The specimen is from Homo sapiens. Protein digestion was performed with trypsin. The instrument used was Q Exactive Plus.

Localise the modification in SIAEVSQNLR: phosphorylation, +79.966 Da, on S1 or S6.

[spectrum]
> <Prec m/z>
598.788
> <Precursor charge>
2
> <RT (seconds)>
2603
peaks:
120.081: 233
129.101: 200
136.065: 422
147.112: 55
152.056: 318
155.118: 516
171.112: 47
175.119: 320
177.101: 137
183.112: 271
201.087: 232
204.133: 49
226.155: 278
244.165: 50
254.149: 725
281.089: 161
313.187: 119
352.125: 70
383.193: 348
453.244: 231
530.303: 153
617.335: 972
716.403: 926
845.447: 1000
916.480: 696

y(5) at 617.335, y(6) at 716.403 and y(7) at 845.447 will fit S1 but will not fit S6. The site is S1, that is, S(ph)IAEVSQNLR.

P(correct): 99%
Peaks accounted for:
y(1): 175.12
b(2)-H3PO4: 183.11
int(AE): 201.09
b(3)-H3PO4: 254.15
b(2): 281.09
b(3): 352.13
b(4)-H3PO4: 383.19
y(4): 530.30
y(5): 617.34
y(6): 716.40
y(7): 845.45
y(8): 916.48